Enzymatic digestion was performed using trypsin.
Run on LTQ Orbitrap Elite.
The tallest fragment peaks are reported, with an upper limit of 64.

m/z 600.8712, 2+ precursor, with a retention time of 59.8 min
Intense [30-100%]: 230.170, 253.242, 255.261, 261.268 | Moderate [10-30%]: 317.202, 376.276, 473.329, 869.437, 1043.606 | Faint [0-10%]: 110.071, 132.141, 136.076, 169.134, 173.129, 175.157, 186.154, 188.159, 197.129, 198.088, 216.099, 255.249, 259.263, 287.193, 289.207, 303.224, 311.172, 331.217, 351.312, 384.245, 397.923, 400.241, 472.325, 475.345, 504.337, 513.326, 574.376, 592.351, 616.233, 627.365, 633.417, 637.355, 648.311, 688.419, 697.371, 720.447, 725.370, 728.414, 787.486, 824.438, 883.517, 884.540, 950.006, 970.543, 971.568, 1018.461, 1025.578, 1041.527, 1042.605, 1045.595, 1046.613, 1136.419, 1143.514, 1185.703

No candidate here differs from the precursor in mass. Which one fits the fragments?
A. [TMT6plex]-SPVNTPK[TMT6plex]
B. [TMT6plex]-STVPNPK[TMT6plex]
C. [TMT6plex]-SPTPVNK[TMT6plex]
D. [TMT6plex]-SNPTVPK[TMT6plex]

The answer is A, [TMT6plex]-SPVNTPK[TMT6plex].

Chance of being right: 0.99
Ions assigned: 230.170: tag ion, 289.207: a1, 317.202: b1, 376.276: y1, 473.329: y2, 513.326: b3, 574.376: y3, 627.365: b4, 688.419: y4, 728.414: b5, 787.486: y5, 884.540: y6